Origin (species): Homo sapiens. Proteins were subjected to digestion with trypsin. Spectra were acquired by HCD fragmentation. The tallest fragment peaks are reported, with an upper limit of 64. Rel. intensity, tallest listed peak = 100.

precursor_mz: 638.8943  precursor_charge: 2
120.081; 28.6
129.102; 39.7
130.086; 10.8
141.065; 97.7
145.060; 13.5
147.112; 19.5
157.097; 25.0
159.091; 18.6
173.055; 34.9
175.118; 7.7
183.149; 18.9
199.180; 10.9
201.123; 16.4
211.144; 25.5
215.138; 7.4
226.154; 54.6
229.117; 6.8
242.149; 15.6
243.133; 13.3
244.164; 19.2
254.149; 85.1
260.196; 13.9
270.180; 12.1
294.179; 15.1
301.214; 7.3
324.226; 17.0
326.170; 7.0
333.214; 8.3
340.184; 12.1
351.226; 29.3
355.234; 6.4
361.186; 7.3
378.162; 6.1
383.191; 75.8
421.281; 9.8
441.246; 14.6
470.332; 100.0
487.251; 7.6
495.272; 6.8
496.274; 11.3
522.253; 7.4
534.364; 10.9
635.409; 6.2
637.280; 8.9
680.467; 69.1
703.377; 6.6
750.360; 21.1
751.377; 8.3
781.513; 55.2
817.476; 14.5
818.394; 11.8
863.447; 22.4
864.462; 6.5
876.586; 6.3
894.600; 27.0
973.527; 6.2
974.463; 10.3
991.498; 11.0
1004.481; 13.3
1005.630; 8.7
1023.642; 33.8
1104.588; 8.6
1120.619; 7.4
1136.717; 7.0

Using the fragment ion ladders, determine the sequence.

Converting the precursor at m/z 638.8943 (2+) to neutral mass gives 1275.774 Da.

The y ladder begins at 19.018 (water plus a proton) and is read from the C-terminus:
y1 147.112: +128.094 = K
y2 260.196: +113.084 = L/I
y4 470.332: +210.136 = perhaps L/I + P (order unknown)
y6 680.467: +210.135 = perhaps L/I + P (order unknown)
y7 781.513: +101.046 = T
y8 894.600: +113.087 = L/I
y9 1023.642: +129.042 = E
y10 1136.717: +113.075 = L/I
Taking the last y ion from MH+ leaves 140.06 = P with the terminal +43.01

The b series is read from the N-terminus and starts from a proton (1.007):
b1 141.065: +140.058 = P with the terminal +43.01
b2 254.149: +113.084 = L/I
b3 383.191: +129.042 = E
b4 496.274: +113.083 = L/I

These singly charged ions give only part of the sequence: (carb)-PLELT(210.135 Da)(210.136 Da)LK. Read L as L or I.

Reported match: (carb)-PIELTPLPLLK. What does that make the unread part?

210.135 Da is PL, whose residues add up to 210.137.
210.136 Da is PL, whose residues add up to 210.137.
Peptide mass: 1275.780 Da (calculated).

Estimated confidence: 99%
Assigned peaks: y1 at 147.112, y2 at 260.196, y4 at 470.332, y6 at 680.467, y7 at 781.513, y8 at 894.600, y9 at 1023.642, y10 at 1136.717, b1 at 141.065, b2 at 254.149, b3 at 383.191, b4 at 496.274, y1-H2O at 129.102, y1-NH3 at 130.086, y8-H2O at 876.586, y9-H2O at 1005.630, a2 at 226.154, int(PL-CO) at 183.149, int(PL) at 211.144, int(LT) at 215.138, int(IE) at 243.133, int(LPL) at 324.226, int(PLPL) at 421.281, int(PLPLL) at 534.364